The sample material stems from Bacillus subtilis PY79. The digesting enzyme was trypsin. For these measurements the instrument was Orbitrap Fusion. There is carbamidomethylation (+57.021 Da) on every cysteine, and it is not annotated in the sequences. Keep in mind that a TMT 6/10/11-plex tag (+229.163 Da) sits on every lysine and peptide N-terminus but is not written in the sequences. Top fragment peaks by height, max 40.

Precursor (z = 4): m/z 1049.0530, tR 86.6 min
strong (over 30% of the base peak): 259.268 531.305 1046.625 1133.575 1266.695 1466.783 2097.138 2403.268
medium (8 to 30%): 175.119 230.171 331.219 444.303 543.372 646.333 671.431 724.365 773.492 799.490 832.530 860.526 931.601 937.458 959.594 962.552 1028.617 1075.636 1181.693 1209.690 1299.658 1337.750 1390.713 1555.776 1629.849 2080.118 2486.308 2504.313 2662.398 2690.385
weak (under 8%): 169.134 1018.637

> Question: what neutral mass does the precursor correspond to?
The value is 4192.183 Da, the product of (m/z − 1.00728) and 4.

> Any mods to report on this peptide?
No modifications to list.

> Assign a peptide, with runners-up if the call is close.
KGESVSYGAEYTAEKDTWIGTVPVGYADGWLR
Assignment confidence: secure, 99%
Also possible: none in contention

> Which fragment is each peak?
175.119 is y1 | 230.171 is intact tag | 531.305 is y4 | 646.333 is y5 | 773.492 is b3 | 832.530 is a4 | 860.526 is b4 | 931.601 is a5 | 937.458 is y8 | 959.594 is b5 | 1018.637 is a6 | 1028.617 is b6-H2O | 1046.625 is b6 | 1133.575 is y10 | 1181.693 is a7 | 1209.690 is b7 | 1337.750 is b9 | 1390.713 is y13 | 1466.783 is b10 | 1629.849 is b11 | 2403.268 is b16 | 2486.308 is b17-H2O | 2504.313 is b17 | 2662.398 is a18 | 2690.385 is b18
Probable co-eluting peptide: TLVQQYLLADSGELYR [z=2] - 444.303 is b2 | 543.372 is b3 | 671.431 is b4 | 724.365 is y6 | 799.490 is b5 | 962.552 is b6 | 1075.636 is b7 | 1299.658 is y11 | 1555.776 is y13